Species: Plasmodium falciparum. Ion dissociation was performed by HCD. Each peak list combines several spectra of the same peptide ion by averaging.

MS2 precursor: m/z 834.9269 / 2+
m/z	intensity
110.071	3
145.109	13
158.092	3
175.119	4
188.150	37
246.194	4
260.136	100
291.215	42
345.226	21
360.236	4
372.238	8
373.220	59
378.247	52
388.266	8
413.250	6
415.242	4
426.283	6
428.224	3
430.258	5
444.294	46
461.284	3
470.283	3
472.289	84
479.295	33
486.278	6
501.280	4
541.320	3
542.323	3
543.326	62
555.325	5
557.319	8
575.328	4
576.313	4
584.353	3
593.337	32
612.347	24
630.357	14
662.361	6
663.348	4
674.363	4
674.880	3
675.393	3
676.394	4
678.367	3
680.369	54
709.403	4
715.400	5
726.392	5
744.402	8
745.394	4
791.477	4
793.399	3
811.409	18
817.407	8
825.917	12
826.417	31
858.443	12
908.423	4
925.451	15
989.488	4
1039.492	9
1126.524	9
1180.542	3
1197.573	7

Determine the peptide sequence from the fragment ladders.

Taking the precursor at m/z 834.9269 with its charge of 2+, we get a neutral mass of 1667.839 Da.

y series | from C-terminus | start H2O + H+ (19.018):
y1 291.215: +272.197 = K(+144.10)
y2 378.247: +87.032 = S
y3 479.295: +101.048 = T
y4 593.337: +114.042 = N
y5 680.369: +87.032 = S
y6 811.409: +131.040 = M
y7 925.451: +114.042 = N
y8 1039.492: +114.041 = N
y9 1126.524: +87.032 = S
y10 1197.573: +71.049 = A
Between the last y ion and the whole peptide (MH+): 471.27 = an unassigned stretch

Series: b; read from: N-terminus; start: a proton (1.007):
b1 260.136: +259.129 = D with the terminal +144.10
b2 373.220: +113.084 = L/I
b3 472.289: +99.069 = V
b4 543.326: +71.037 = A
b5 630.357: +87.031 = S
b6 744.402: +114.045 = N
b7 858.443: +114.041 = N
b8 989.488: +131.045 = M

For the matched peptide, (itraq4)-DIVASNNMSNTSK(itraq4), the calculated mass is 1667.839 Da. Note that the steps do not separate L from I.

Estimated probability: 0.99
Peak assignments: tag ion = 145.109; b1 = 260.136; y1 = 291.215; a2 = 345.226; y2-H2O = 360.236; b2 = 373.220; y2 = 378.247; a3 = 444.294; y3-H2O = 461.284; b3 = 472.289; y3 = 479.295; b4 = 543.326; y4-H2O = 575.328; y4-NH3 = 576.313; y4 = 593.337; b5-H2O = 612.347; b5 = 630.357; y5-H2O = 662.361; y5-NH3 = 663.348; y5 = 680.369; b6-H2O = 726.392; b6 = 744.402; b6 M+1 = 745.394; y6-H2O = 793.399; y6 = 811.409; prec-H2O(2+) = 825.917; prec-NH3(2+) = 826.417; b7 = 858.443; y7-NH3 = 908.423; y7 = 925.451; b8 = 989.488; y8 = 1039.492; y9 = 1126.524; y10-NH3 = 1180.542; y10 = 1197.573